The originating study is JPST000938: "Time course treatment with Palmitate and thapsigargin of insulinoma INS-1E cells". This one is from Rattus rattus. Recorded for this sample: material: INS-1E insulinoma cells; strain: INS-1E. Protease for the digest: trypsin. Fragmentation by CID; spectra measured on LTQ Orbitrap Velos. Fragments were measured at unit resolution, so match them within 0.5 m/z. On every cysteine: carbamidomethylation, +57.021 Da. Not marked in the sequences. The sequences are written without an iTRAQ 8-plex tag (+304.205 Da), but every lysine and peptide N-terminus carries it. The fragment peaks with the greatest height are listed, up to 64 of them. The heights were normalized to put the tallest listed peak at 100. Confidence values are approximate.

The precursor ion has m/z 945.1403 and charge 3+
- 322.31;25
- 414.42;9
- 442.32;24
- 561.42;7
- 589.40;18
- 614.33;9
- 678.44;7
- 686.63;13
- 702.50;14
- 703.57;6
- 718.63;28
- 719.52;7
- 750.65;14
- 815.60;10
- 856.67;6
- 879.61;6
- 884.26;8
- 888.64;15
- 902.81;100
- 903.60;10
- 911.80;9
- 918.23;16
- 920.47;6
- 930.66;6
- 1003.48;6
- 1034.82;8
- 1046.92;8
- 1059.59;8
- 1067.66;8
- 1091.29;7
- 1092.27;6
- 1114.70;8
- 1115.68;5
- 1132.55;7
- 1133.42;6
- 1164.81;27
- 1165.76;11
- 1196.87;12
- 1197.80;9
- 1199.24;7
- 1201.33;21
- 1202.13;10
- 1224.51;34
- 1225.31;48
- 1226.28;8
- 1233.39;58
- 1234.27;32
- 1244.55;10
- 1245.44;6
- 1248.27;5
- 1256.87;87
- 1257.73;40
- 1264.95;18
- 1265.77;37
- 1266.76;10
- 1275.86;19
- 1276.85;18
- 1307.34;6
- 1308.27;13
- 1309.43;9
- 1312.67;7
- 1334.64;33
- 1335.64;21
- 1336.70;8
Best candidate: HFILDECDKM(+15.99)LEQLDM(+15.99)R, confident
Modified residues: oxidation on M10 and oxidation on M16
Monoisotopic mass: 2832.4070 Da
Precursor mass error: -2.8 ppm
Share of listed intensity explained: 31%
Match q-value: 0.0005
Protein match: Spliceosome RNA helicase Ddx39b (Ddx39b, Q63413)
Location: 192-208
Observed mass: 2832.399 Da
Order not fixed by the main ion series: C7-D8, L11-E12, Q13-L14, M16-R17
Fragment matches: y2+ = 322.31, y5+ = 678.44, y7+ = 920.47, y8+ = 1067.66, y9++ = 750.65, y16++ = 1196.87, b1+ = 442.32, b2+ = 589.40, b3+ = 702.50, b4+ = 815.60, b5+ = 930.66, b6+ = 1059.59, b8+ = 1334.64, b9++ = 884.26, b14++ = 1199.24, b15++ = 1256.87, a1+ = 414.42, a2+ = 561.42, b3+ isotope = 703.57, b8+ isotope = 1335.64